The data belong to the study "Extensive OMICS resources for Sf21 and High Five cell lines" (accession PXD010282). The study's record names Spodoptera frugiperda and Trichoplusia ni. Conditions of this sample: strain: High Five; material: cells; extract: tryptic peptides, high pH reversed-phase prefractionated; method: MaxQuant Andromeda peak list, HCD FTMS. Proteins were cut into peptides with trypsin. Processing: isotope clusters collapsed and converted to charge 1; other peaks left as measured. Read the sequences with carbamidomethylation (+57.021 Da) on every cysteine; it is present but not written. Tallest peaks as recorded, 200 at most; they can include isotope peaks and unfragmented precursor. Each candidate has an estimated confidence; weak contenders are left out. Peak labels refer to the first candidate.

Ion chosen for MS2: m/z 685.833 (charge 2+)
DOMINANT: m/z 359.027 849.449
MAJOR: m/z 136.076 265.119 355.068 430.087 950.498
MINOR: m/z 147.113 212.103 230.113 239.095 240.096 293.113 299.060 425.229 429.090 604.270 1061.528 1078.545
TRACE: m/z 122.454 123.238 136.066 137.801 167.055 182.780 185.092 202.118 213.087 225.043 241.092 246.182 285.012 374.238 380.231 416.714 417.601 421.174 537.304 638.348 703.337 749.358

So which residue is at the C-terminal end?
Residue: lysine (K).

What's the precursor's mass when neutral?
Taking the proton mass 1.00728 off the m/z and then multiplying by 2 gives 1369.651 Da.

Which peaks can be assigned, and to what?
ion	m/z
immonium Y	136.076
y1	147.113
QT-28 internal	202.118
PN internal	212.103
QT internal	230.113
y2	246.182
a2	265.119
b2	293.113
y3	374.238
y7-17^2+	416.714
b3	421.174
y7^2+	425.229
y4	537.304
PNTYQ internal	604.270
y5	638.348
PNTYQV internal	703.337
y7	849.449
y8	950.498
y9-17	1061.528
y9	1078.545

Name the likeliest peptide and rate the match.
YEQTPNTYQVK (confidence 0.99)

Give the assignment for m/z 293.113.
The identity of the m/z 293.113 peak is b2: the first 2 residues (YE), charge 1+.